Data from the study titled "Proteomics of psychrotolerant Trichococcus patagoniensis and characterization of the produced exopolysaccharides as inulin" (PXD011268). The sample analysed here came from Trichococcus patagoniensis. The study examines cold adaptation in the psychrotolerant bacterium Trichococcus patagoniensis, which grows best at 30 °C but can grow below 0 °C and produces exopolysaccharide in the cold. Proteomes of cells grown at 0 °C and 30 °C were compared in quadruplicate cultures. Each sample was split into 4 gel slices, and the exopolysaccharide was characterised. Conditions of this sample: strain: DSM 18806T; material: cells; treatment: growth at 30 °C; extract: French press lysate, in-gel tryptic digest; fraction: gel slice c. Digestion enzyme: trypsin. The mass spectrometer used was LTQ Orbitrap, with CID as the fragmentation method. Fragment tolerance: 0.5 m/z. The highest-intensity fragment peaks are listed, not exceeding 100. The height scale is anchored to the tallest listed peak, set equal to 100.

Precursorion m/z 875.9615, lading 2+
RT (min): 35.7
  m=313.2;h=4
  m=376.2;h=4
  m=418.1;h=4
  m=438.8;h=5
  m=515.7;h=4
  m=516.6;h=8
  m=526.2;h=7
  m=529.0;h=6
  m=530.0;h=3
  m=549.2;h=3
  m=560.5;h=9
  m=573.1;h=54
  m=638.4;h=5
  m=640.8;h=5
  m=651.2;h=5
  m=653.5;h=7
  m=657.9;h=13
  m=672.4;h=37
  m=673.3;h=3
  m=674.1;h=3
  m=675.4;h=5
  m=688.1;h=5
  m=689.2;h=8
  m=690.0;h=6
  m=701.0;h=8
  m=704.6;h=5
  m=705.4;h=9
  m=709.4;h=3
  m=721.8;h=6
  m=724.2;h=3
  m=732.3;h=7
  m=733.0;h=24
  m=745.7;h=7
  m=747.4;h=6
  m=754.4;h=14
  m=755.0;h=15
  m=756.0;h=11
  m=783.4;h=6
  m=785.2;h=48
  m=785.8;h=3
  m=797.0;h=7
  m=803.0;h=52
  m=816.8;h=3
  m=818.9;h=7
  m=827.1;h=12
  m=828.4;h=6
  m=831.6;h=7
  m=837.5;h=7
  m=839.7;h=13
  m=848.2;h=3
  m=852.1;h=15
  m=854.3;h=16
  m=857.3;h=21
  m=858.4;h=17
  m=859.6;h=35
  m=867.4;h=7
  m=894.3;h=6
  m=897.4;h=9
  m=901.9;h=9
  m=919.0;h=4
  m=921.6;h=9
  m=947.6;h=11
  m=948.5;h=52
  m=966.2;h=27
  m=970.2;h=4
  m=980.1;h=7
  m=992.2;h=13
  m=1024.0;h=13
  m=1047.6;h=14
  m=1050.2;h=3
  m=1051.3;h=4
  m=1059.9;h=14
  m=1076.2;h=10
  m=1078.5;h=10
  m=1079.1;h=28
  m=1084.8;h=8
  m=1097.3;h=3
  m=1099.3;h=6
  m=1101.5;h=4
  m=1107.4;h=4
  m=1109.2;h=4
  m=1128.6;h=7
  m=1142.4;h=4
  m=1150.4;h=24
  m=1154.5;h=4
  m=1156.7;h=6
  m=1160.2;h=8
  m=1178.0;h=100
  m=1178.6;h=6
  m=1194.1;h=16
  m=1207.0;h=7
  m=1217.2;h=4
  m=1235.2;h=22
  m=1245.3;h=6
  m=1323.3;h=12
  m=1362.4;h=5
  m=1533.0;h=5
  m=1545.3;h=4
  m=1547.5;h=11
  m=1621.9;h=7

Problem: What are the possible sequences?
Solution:
1. IEQGEFVYIVGPSGAGK [99%]

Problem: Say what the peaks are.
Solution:
ion	m/z
a5	529.0
y7	573.1
y8	672.4
y8+i	673.3
y15²⁺	755.0
y9	785.2
b7	803.0
y10	948.5
b8	966.2
a9	1051.3
b9	1079.1
a10	1150.4
b10-H2O	1160.2
b11-H2O	1217.2
b11	1235.2
y13	1323.3
y14-H2O	1362.4
b15	1547.5

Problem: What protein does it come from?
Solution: Cell division ATP-binding protein FtsE (ftsE, A0A2T5IMJ0), residues 25 to 41.